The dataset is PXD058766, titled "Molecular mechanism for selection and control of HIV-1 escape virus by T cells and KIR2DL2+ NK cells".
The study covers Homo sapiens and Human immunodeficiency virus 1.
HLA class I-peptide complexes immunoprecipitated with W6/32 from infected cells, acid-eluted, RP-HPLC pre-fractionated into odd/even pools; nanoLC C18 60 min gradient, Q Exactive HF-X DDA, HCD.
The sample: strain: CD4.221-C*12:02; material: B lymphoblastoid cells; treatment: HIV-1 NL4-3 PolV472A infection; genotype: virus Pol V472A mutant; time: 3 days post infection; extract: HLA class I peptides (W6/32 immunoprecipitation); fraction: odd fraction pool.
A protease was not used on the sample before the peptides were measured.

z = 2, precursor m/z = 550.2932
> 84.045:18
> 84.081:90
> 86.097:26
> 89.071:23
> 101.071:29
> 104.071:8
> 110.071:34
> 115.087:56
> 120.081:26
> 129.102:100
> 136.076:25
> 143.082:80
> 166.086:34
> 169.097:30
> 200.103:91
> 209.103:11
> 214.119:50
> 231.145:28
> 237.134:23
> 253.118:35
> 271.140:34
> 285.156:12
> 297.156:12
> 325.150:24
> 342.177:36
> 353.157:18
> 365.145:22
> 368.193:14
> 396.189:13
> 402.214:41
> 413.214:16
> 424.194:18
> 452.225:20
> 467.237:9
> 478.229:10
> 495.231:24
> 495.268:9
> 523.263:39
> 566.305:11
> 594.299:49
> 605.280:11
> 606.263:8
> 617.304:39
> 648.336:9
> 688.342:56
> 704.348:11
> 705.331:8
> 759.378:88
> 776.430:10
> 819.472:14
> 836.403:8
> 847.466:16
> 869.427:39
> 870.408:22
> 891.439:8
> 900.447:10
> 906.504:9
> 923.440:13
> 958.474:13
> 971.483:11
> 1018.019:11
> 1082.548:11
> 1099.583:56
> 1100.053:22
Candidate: KAYDKAVASF [0.90]
PTMs: none
Molecular formula: C51H78N12O15
Monoisotopic mass: 1098.5710 Da
Error: +0.8 ppm
Explained intensity: 19%
Cleavages seen: 6 of 9
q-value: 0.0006
Organism: Homo sapiens
Order taken from the database: Y3-D4, K5-V7
Annotation: 84.081 (imm. K-NH3), 120.081 (imm. F), 136.076 (imm. Y), 166.086 (y1), 253.118 (y2), 478.229 (b4), 776.430 (b7), 819.472 (a8), 847.466 (b8), 900.447 (y8), 971.483 (y9), 1099.583 (parent)
Likely co-fragmented peptide: AAAQAASQHVF, 2+, precursor 550.78. Ions: 143.082 (b2), 214.119 (b3), 342.177 (b4), 402.214 (y3), 413.214 (b5), 617.304 (y5), 688.342 (y6), 759.378 (y7), 836.403 (b9), 958.474 (y9)